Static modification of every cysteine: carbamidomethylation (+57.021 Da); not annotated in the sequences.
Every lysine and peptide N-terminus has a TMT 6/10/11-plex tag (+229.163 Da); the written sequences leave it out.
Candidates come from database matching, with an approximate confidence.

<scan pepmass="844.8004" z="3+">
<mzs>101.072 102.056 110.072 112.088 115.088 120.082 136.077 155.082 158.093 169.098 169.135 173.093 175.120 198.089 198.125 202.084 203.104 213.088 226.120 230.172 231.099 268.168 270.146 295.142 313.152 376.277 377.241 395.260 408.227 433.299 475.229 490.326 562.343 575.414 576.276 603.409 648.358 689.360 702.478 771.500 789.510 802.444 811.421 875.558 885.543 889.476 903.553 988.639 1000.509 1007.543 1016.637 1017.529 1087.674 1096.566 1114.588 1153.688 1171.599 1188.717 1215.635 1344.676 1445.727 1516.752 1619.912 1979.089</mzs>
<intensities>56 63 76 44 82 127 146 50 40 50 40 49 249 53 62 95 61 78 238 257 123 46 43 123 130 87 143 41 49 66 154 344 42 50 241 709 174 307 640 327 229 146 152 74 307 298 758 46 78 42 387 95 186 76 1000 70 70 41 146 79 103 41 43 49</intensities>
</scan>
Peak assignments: 175.120 [y1]; 475.229 [y4]; 576.276 [y5]; 689.360 [y6]; 802.444 [y7]; 889.476 [y8]; 1017.529 [y9]; 1114.588 [y10]; 1215.635 [y11]; 1344.676 [y12]; 1445.727 [y13]; 1516.752 [y14]; 377.241 [b1]; 490.326 [b2]; 603.409 [b3]; 702.478 [b4]; 789.510 [b5]; 903.553 [b6]; 1016.637 [b7]; 1087.674 [b8]; 1188.717 [b9]; 158.093 [y1-17]; 1000.509 [y9-17]; 771.500 [b5-18]; 885.543 [b6-18]; 575.414 [a3]; 875.558 [a6]; 988.639 [a7]; 155.082 [AT-18 internal]; 173.093 [AT internal]; 198.125 [PQ-28 internal]; 202.084 [SN internal]; 203.104 [TE-28 internal]; 213.088 [TE-18 internal]; 226.120 [PQ internal]; 231.099 [TE internal]; 295.142 [PQS-18 internal]; 313.152 [PQS internal]; 101.072 [imm. Q]; 102.056 [imm. E]; 112.088 [imm. R-17]; 120.082 [imm. F]; 230.172 [tag ion]
Best hit: FLIVSNLATETPQSIITGNER (99%)
Modifications: only the fixed ones | Molecular formula: C109[13C]4H187N28[15N]O36 | Precursor mass error: -0.2 ppm | Intensity explained: 85% | Bond coverage: 18 of 20 | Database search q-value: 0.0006 | Precursor neutral mass: 2531.379 Da | Order not fixed by the main ion series: G18-E20

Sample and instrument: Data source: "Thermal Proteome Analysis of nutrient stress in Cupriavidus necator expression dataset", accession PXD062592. The specimen is from Cupriavidus necator H16. The sample: strain: H16; material: cells. The protein sample was treated with trypsin for digestion. Tandem mass spectra were obtained on Q Exactive. Fragment m/z values are singly charged equivalents where a charge could be assigned, and as recorded otherwise.